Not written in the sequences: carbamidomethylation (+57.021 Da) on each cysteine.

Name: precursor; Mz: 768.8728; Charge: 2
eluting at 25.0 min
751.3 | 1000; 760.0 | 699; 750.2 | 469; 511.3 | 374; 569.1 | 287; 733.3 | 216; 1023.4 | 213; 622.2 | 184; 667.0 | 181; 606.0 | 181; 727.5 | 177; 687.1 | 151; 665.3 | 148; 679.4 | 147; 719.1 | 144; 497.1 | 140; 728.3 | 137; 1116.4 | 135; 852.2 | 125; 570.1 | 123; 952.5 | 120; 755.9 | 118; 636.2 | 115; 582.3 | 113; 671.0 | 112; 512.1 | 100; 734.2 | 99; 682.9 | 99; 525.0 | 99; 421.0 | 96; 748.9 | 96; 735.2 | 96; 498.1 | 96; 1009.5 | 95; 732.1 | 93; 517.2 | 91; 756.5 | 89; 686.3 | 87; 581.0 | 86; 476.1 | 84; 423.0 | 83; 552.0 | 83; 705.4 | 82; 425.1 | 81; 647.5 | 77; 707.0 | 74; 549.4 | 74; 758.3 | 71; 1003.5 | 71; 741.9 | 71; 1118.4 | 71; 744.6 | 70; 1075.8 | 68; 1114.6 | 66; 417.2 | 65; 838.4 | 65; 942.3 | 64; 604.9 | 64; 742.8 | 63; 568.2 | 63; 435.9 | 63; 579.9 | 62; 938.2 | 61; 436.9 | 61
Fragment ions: {"b4-H2O": 425.1, "b5-NH3": 497.1, "y5": 511.3, "y5 isotope": 512.1, "b6-NH3": 568.2, "y6": 582.3, "y8": 750.2, "precursor-H2O 2+": 760.0, "b10-NH3": 938.2, "y10": 952.5, "b11-NH3": 1009.5, "y11": 1023.4}
Possible sequences:
#1 QQADAADSPAAPAPAR (prob. 90%)
Elemental formula: C63H101N21O24 | Matched intensity: 28% | Backbone bonds with an ion: 5 of 15 | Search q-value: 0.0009 | Stretches of unproven order: Q1-A5, D7-S8, P9-A10, P12-R16

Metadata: The protease used was trypsin. Fragmented by CID. Fragments were measured at unit resolution, so match them within 0.5 m/z.